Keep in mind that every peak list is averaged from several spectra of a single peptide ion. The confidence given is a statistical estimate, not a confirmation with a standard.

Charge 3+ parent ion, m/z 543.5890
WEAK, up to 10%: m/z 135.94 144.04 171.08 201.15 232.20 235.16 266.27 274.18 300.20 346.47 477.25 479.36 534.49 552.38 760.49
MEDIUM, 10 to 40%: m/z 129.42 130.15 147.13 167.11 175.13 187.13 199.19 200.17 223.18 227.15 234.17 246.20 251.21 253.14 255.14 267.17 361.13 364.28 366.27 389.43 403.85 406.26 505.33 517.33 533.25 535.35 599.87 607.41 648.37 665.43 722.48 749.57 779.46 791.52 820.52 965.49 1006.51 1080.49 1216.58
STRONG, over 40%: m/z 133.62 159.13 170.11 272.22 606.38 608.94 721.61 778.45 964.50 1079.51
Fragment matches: 130.15 = y1-NH3, 147.13 = y1, 159.13 = imm. W, 246.20 = y2, 272.22 = a2, 300.20 = b2, 361.13 = y6 2+, 406.26 = y3, 517.33 = y4-H2O, 535.35 = y4, 599.87 = y10-H2O 2+, 606.38 = y5, 607.41 = y5 isotope, 608.94 = y10 2+, 665.43 = b5 or y11 2+, 778.45 = y7, 779.46 = y7 isotope, 964.50 = y8, 965.49 = y8 isotope, 1079.51 = y9, 1080.49 = y9 isotope, 1216.58 = y10
Possible sequences: {"WILHDWGDAEC[Carbamidomethyl]VK": "firm"}
PTMs: carbamidomethylation on C11 | Theoretical neutral mass: 1627.7453 Da | Explained intensity: 48% | Residues the ladder does not order: W1-I2

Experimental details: The sample was sourced from Zea mays. Note that fragmentation was by HCD. Fragment m/z values are accurate only to about 0.5.